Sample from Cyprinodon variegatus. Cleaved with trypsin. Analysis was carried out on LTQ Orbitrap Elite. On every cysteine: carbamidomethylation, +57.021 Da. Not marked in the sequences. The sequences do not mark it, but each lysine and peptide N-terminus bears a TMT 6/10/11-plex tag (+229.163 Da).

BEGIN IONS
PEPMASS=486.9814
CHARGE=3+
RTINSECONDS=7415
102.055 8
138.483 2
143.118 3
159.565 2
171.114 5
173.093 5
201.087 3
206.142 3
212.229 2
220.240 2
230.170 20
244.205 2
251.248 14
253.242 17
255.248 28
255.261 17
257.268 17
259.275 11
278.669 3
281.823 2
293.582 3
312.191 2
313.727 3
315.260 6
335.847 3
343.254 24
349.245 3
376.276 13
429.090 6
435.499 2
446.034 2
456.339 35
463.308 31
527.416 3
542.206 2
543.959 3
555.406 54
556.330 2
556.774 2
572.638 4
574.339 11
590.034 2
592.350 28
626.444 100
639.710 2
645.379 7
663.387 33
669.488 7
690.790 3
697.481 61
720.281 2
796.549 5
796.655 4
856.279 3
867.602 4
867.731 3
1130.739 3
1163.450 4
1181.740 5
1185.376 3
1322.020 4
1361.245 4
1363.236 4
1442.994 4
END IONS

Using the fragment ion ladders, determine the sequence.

The neutral mass of the precursor (m/z 486.9814, 3+) is 1457.922 Da.

For the y series, read from the C-terminus and start from water plus a proton (19.018):
y1 376.276: +357.258 = K(+229.16)
y2 463.308: +87.032 = S
y3 592.350: +129.042 = E
y4 663.387: +71.037 = A
What is left from the last y ion to MH+: 795.54 = a stretch of undetermined residues

b ladder from the N-terminus, baseline proton = 1.007:
b1 343.254: +342.247 = L/I with the terminal +229.16
b2 456.339: +113.085 = L/I
b3 555.406: +99.067 = V
b4 626.444: +71.038 = A
b5 697.481: +71.037 = A
b6 796.549: +99.068 = V

The matching peptide is LIVAAVAESK; 1457.922 Da is its calculated mass. The mass differences alone cannot distinguish L from I.

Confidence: 99%
Annotated peaks: 102.055: imm(E); 143.118: int VA-CO; 171.114: int VA; 173.093: int AE-CO; 201.087: int AE; 230.170: intact tag; 315.260: a_1; 343.254: b_1; 376.276: y_1; 456.339: b_2; 463.308: y_2; 527.416: a_3; 555.406: b_3; 574.339: y_3-H2O; 592.350: y_3; 626.444: b_4; 645.379: y_4-H2O; 663.387: y_4; 669.488: a_5; 697.481: b_5; 796.549: b_6